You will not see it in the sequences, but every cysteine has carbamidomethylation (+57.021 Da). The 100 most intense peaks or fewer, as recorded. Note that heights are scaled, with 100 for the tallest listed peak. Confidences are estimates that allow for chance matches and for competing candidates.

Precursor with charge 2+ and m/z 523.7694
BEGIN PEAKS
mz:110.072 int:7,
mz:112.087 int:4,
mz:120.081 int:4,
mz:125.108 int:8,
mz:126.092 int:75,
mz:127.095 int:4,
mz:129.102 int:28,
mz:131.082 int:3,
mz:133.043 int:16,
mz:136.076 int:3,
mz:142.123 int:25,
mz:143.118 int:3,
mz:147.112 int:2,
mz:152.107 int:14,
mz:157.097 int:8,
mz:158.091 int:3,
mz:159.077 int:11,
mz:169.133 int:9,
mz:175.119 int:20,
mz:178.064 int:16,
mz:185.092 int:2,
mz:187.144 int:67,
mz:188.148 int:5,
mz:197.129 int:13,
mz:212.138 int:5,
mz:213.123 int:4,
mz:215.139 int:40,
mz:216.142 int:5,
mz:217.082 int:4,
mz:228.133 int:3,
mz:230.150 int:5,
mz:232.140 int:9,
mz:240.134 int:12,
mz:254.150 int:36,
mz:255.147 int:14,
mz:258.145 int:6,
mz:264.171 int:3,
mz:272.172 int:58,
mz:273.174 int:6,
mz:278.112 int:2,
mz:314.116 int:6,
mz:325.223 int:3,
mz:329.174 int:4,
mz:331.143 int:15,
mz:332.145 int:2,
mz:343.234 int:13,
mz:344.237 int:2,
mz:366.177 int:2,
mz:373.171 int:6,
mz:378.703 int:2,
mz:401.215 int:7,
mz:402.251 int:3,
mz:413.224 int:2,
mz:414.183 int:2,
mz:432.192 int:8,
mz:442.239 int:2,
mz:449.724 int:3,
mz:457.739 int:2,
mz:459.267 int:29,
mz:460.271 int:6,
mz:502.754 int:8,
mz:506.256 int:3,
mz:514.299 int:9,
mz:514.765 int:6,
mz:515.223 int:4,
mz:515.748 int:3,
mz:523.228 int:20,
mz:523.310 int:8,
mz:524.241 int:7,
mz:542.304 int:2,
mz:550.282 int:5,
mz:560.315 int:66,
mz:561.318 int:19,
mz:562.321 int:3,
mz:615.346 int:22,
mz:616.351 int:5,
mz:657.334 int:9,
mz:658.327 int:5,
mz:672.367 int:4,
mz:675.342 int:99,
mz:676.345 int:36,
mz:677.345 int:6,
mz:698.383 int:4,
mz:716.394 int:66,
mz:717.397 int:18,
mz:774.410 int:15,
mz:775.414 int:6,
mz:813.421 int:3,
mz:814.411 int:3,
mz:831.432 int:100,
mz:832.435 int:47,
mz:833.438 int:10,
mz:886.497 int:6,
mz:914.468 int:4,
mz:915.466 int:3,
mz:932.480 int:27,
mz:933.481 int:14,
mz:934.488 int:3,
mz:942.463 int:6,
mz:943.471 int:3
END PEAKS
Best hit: CK[Acetyl]TTIEPR
How sure: 0.99
Modifications: acetylation on K2
Molecular formula: C43H75N13O15S
Theoretical neutral mass: 1045.5226 Da
Precursor error: +1.5 ppm
Matched intensity: 28%
Cleavages seen: 7 of 7
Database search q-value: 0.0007
From protein: Valine--tRNA ligase (valS, O06851)
Protein positions: 358-365
Stretches of unproven order: none
Assigned peaks: 112.087 (immonium R-NH3); 126.092 (immonium K(ac)-NH3); 127.095 (immonium K(ac)-NH3 13C); 133.043 (a1); 143.118 (immonium K(ac)); 158.091 (y1-NH3); 175.119 (y1); 255.147 (y2-NH3); 272.172 (y2); 273.174 (y2 13C); 314.116 (b2-NH3); 331.143 (b2); 332.145 (b2 13C); 401.215 (y3); 414.183 (b3-H2O); 432.192 (b3); 514.299 (y4); 514.765 (parent-H2O++); 515.223 (b4-H2O); 615.346 (y5); 616.351 (y5 13C); 698.383 (y6-H2O); 716.394 (y6); 717.397 (y6 13C); 886.497 (y7)

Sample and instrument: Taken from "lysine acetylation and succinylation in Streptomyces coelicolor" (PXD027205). Organism: Streptomyces coelicolor. Sample details: strain: M145; material: mycelium cells; medium: TSB with 50 mM glucose; time: log phase, 2 days. The proteins underwent trypsin digestion. Precursors were fragmented using HCD; instrument: Q Exactive HF-X.